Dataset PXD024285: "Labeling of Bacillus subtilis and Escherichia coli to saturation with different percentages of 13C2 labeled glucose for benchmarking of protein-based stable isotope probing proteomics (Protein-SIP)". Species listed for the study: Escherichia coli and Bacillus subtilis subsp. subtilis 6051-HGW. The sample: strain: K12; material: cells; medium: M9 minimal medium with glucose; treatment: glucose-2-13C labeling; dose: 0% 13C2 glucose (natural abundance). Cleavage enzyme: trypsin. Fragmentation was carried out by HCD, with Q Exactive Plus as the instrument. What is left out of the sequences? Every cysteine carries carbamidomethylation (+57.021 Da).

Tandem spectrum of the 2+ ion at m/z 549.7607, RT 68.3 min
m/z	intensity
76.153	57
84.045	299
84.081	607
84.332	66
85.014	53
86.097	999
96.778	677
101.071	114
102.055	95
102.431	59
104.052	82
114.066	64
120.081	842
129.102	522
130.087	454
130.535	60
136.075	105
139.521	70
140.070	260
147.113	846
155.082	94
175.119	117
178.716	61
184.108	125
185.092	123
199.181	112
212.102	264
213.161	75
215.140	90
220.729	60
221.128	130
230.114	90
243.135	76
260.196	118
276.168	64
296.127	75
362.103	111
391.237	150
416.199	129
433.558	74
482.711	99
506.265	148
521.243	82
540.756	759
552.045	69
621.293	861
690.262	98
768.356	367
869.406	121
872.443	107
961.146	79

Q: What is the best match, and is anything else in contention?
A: QTTFN(deam)DMIK
Confidence in the match: 0.99

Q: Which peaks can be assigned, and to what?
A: {"147.113": "y1 +K", "260.196": "y2 +I", "391.237": "y3 +M", "506.265": "y4 +D", "621.293": "y5 +N(deam)", "768.356": "y6 +F", "869.406": "y7 +T", "230.114": "b2 +QT", "129.102": "y1-H2O", "130.087": "y1-NH3", "212.102": "b2-H2O", "101.071": "a1", "540.756": "parent-H2O^2", "362.103": "int. N(deam)DM", "84.045": "imm. Q-NH3", "84.081": "imm. K-NH3", "86.097": "imm. L/I", "104.052": "imm. M", "120.081": "imm. F"}

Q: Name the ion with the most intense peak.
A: At m/z 86.097 the ion is imm. L/I, which denotes the immonium ion of leucine or isoleucine.

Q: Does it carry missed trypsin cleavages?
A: The peptide contains none.